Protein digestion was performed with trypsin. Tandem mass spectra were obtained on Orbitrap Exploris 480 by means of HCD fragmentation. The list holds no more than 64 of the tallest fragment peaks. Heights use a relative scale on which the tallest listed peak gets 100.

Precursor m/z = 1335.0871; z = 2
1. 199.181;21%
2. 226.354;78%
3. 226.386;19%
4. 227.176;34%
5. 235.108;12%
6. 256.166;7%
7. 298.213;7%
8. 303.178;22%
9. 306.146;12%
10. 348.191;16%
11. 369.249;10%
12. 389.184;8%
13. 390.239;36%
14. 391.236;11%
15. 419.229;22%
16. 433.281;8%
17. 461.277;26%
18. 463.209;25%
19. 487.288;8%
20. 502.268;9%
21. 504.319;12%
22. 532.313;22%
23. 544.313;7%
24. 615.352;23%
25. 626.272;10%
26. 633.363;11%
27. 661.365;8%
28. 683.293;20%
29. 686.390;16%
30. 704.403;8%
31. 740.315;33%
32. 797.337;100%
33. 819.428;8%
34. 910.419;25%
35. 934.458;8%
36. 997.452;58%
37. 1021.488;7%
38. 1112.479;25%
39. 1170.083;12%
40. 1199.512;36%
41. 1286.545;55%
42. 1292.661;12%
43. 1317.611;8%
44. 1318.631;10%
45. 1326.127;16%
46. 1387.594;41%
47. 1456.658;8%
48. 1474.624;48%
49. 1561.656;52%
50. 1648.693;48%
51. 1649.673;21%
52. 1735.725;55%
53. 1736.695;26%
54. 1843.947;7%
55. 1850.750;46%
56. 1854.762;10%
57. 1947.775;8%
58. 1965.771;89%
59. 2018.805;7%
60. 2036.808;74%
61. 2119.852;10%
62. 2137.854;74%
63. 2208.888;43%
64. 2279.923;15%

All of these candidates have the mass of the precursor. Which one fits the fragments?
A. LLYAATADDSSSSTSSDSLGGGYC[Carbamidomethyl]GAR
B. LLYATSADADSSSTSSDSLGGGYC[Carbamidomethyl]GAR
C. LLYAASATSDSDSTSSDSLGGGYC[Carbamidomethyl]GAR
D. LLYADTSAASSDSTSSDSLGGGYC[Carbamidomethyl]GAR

Option A: LLYAATADDSSSSTSSDSLGGGYC[Carbamidomethyl]GAR. Per candidate, the matched b and y ions number 31 for A, 21 for B, 20 for C and 18 for D.

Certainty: secure
Annotated peaks: a_2 (199.18), b_2 (227.18), int. YA (235.11), y_3 (303.18), int. YAA (306.15), int. LYA (348.19), b_3 (390.24), int. LYAA (419.23), a_4 (433.28), b_4 (461.28), y_4 (463.21), a_5 (504.32), b_5 (532.31), b_6-H2O (615.35), y_5 (626.27), b_6 (633.36), y_6 (683.29), b_7-H2O (686.39), b_7 (704.40), y_7 (740.32), y_8 (797.34), b_8 (819.43), y_9 (910.42), b_9 (934.46), y_10 (997.45), b_10 (1021.49), y_11 (1112.48), y_12 (1199.51), y_13 (1286.55), y_14 (1387.59), y_15 (1474.62), y_16 (1561.66), y_17 (1648.69), y_18 (1735.73), y_19 (1850.75), y_20-H2O (1947.78), y_20 (1965.77), y_21-H2O (2018.81), y_21 (2036.81), y_22-H2O (2119.85), y_22 (2137.85), y_23 (2208.89), y_24 (2279.92)